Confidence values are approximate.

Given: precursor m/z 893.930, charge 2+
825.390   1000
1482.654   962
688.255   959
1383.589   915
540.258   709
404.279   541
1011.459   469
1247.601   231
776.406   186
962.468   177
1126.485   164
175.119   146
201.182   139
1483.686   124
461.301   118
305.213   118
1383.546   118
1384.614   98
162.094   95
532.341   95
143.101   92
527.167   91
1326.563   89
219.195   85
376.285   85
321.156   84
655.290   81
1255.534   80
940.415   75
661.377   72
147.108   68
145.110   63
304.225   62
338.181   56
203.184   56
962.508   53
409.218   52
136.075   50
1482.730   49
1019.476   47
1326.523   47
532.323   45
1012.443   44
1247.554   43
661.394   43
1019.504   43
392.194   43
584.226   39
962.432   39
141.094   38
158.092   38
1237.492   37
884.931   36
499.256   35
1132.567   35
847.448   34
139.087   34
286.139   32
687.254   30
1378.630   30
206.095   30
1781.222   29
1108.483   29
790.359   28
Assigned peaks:
- y1, 175.119
- y2, 338.181
- y3, 409.218
- y4, 540.258
- y5, 655.290
- y7, 825.390
- y8, 940.415
- y9, 1011.459
- y10, 1126.485
- y11, 1255.534
- y12, 1326.563
- y13, 1383.589
- b1, 404.279
- b2, 461.301
- b3, 532.341
- b4, 661.377
- b5, 776.406
- b6, 847.448
- b7, 962.468
- b8, 1019.504
- b9, 1132.567
- b10, 1247.601
- b11, 1378.630
- y1-NH3, 158.092
- y2-NH3, 321.156
- y3-NH3, 392.194
- y10-H2O, 1108.483
- y11-H2O, 1237.492
- a1, 376.285
- parent-H2O++, 884.931
- int. DGI, 286.139
- Imm-Y, 136.075
- cleaved tag, 305.213
What it could be:
  (+304.21)-VGAEDADGIDMAYR, secure
Modifications: an iTRAQ 8-plex tag on the N-terminus
Explained intensity: 62%
Source protein: Alanine--tRNA ligase, cytoplasmic (Aars1, Q8BGQ7)
Position in protein: 283-296
Species: Mus musculus
Precursor neutral mass: 1785.845 Da

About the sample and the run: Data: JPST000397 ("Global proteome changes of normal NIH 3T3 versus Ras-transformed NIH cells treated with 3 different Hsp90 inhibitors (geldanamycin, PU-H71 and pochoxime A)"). The material is from Mus musculus. Conditions of this sample: material: cultured fibroblast cells; time: 24 h treatment; medium: DMEM with 10% fetal bovine serum; mixed in run: normal NIH-3T3 and Ras-transformed NIH-3T3 cells treated with vehicle (DMSO), geldanamycin, PU-H71 or pochoxime A. Protease used: trypsin. Data acquired on TripleTOF 5600.